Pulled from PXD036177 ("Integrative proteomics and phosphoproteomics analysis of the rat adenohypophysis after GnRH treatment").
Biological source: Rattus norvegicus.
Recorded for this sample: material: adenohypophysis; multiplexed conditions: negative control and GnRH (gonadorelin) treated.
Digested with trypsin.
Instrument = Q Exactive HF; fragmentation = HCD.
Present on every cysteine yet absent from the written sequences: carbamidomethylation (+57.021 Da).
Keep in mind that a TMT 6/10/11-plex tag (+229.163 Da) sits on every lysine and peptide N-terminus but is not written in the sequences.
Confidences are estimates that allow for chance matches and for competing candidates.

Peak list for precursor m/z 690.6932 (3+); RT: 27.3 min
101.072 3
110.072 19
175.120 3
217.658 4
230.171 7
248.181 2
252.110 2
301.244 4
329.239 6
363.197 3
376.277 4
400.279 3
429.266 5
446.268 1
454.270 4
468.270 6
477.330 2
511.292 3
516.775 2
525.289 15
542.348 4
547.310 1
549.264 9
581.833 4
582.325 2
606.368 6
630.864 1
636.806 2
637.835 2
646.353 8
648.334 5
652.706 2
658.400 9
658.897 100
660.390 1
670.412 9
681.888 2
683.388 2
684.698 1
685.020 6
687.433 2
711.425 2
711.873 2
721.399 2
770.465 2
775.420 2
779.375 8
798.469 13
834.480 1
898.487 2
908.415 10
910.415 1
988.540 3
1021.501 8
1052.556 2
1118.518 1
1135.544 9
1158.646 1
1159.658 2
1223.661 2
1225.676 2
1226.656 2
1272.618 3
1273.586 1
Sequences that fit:
#1 AQLQQHNLEMVGESTR (prob. 99%)
Modified residues: only the fixed ones | Elemental formula: C83[13C]4H145N26[15N]O29S | Theoretical neutral mass: 2069.0527 Da | Error: +2.5 ppm | Explained intensity: 47% | Backbone bonds with an ion: 12 of 15 | Order not shown by the fragments: A1-Q2, G12-E13, S14-T15
Peak labels:
101.07	Q immonium
110.07	H immonium
175.12	y1
230.17	tag ion
252.11	internal HN
363.20	y3
429.27	b2
468.27	b6 2+
516.78	b7-NH3 2+
525.29	b7 2+
542.35	b3
549.26	y5
581.83	b8 2+
636.81	y11 2+
637.84	b9-NH3 2+
646.35	b9 2+
648.33	y6
670.41	b4
684.70	precursor-H2O 3+
685.02	precursor-NH3 3+
711.87	b10 2+
779.38	y7
798.47	b5
908.42	y8
1021.50	y9
1118.52	y10-NH3
1135.54	y10
Probable co-eluting peptide: VAM(+15.99)IDETK/2 at m/z 690.90, with y1 376.28, b2 400.28, b3 547.31, y3 606.37, y4 721.40, b5 775.42, y5 834.48, y7 1052.56